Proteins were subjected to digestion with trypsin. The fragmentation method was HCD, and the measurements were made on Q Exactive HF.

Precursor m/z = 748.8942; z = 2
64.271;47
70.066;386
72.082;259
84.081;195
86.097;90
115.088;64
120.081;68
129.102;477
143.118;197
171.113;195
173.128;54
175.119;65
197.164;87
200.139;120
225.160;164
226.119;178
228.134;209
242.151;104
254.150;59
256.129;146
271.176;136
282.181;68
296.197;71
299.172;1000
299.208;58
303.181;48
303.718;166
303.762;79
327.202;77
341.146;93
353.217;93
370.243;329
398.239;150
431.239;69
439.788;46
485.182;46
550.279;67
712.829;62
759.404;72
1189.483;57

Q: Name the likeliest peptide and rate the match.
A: {"AVAGVPQDGATVQQR": "secure, 99%"}

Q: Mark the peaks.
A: 299.172: b4, 70.066: imm P, 370.243: a5, 72.082: imm V, 228.134: internal VQ, 143.118: a2, 171.113: b2, 226.119: internal PQ, 398.239: b5, 271.176: a4, 200.139: internal VQ-CO, 242.151: b3, 341.146: internal PQD, 327.202: internal VAGV, 431.239: y3, 550.279: y10++, 175.119: y1, 254.150: internal GVP, 303.181: y2

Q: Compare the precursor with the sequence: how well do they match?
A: That is an error of -0.3 ppm, since the calculated m/z is 748.8944.

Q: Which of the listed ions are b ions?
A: b2, b3, b4 and b5.

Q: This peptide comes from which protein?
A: Outer membrane porin OmpC/OmpF/PhoE (OmpC) (R53137_KAKDMLNK_00056, A0ABN9YI05), residues 30 to 44; the same sequence is also encoded elsewhere (other genes: 1).

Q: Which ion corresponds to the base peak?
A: Identity of m/z 299.172: b4 - the first 4 residues (AVAG), charge 1+.